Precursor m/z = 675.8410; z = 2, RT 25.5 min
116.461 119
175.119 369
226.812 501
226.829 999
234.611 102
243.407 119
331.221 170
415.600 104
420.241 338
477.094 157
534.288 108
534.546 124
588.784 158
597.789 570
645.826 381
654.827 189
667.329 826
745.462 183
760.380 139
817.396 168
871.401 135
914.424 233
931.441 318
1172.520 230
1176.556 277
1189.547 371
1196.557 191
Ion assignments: y1 +R 175.119; y2 +R 331.221; y6 817.396; y7 +N 931.441; b1 +(tmtpro)-D 420.241; b2 +N 534.288; b4 +PE 760.380; b7 +MER 1176.556; b7++ 588.784; y7-NH3 914.424; precursor-NH3++ 667.329
Peptide: (tmtpro)-DNPEMERR
Conf.: fairly high
Also possible: none
Modifications: a TMTpro tag on the N-terminus | Elemental formula: C48[13C]7H92N16[15N]2O19S | Precursor mass error: -0.6 ppm | Explained intensity: 41% | Bonds covered: 5 of 7 | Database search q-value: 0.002 | Stretches of unproven order: P3-E4, M5-E6

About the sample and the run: For digestion, trypsin was used. The instrument was Orbitrap Fusion Lumos.